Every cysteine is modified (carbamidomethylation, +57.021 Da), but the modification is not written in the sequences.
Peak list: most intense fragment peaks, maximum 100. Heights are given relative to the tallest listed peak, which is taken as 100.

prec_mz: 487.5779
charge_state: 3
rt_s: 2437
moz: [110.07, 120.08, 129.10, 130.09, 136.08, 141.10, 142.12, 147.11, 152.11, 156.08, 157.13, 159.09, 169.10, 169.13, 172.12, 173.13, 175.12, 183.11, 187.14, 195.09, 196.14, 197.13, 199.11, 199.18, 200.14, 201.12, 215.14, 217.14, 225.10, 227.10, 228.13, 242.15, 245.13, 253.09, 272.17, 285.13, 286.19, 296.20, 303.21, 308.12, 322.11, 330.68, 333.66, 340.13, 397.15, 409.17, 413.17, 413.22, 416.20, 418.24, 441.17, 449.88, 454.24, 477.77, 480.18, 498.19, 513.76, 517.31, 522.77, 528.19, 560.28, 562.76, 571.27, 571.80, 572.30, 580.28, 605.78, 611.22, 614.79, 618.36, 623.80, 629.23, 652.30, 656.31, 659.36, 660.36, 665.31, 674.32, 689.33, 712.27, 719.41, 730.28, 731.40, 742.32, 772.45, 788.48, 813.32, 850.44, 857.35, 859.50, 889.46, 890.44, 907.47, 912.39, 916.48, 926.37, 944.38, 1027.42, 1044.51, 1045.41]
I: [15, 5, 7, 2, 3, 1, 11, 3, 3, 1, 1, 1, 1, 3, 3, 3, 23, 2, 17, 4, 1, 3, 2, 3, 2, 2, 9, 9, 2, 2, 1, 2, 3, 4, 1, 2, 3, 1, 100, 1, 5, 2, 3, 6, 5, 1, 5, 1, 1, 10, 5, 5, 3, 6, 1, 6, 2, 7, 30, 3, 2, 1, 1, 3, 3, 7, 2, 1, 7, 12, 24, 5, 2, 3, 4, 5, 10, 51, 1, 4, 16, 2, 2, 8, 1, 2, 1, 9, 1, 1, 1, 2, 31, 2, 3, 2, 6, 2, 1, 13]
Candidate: ITSDHGMTTVDKR (confidence 0.99)
Modifications: none
Calculated mass: 1459.7089 Da
Matched intensity: 71%
Cleavages seen: 12 of 12
Species: Homo sapiens
Observed mass: 1459.712 Da
Peak annotations: y2 (303.21), y12++ (674.32), y8 (907.47), y9++ (522.77), y11++ (623.80), y1 (175.12), a2 (187.14), y6 (719.41), imm(H) (110.07), y5 (618.36), y3 (418.24), y12-H2O++ (665.31), y7 (850.44), b2 (215.14), b7 (742.32), y4 (517.31), y10++ (580.28), y11-H2O++ (614.79), int. SDH (340.13), y12+++ (449.88), int. TSDH (441.17), int. SDH-H2O (322.11), int. SDHG (397.15), int. DH (253.09), int. HG (195.09), y2-NH3 (286.19), b2-H2O (197.13), y8++ (454.24), int. TV-CO (173.13), int. DH-CO (225.10), int. TV (201.12), y9-H2O++ (513.76), y8-NH3 (890.44), int. TV-H2O (183.11), y8-H2O (889.46), y11+++ (416.20), y10-H2O++ (571.27)

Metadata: Sample source (organism): Homo sapiens. How were the ions fragmented? By HCD.